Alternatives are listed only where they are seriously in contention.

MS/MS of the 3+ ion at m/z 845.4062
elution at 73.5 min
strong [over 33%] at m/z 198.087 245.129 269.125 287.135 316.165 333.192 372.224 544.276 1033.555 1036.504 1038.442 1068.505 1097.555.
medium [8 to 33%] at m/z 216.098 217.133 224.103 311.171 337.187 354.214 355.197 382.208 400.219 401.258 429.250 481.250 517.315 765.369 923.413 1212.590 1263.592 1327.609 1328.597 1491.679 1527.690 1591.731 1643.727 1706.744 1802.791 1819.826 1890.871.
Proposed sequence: GASALPFAIDTYDDPAM[+15.9949]HQAIWK
Reliability: almost certain, 99%
Mass error: +0.8 ppm
Explained intensity: 69%
Bonds covered: 12 of 22
Protein match: NADP-dependent oxidoreductase domain-containing protein (SMACR_01143, A0A8S8ZTS8)
Protein positions: 229-251
Taxon: Sordaria macrospora
Order not fixed by the main ion series: G1-S3, P6-F7, T11-Y12, P15-Q19, A20-I21, W22-K23
Fragment assignments: 198.087 = b3-H2O | 216.098 = b3 | 217.133 = internal PF-CO | 245.129 = internal PF | 269.125 = b4-H2O | 287.135 = b4 | 316.165 = y2-NH3 | 333.192 = y2 | 372.224 = a5 | 382.208 = b5-H2O | 400.219 = b5 | 429.250 = y3-NH3 | 517.315 = y4 | 544.276 = internal PFAID | 1033.555 = y9-CH4SO | 1097.555 = y9 | 1212.590 = y10 | 1327.609 = y11 | 1591.731 = y13 | 1706.744 = y14 | 1802.791 = y15-NH3 | 1819.826 = y15 | 1890.871 = y16

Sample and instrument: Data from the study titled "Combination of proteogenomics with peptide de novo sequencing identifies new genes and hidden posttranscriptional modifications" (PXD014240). The biological material was derived from Sordaria macrospora. Conditions of this sample: strain: R19027 (wild type); genotype: wild type; genome: PRJNA391581; material: mycelium; time: 7 days; medium: BMM liquid medium; method: trypsin digestion, pH 8. Proteins were subjected to digestion with trypsin.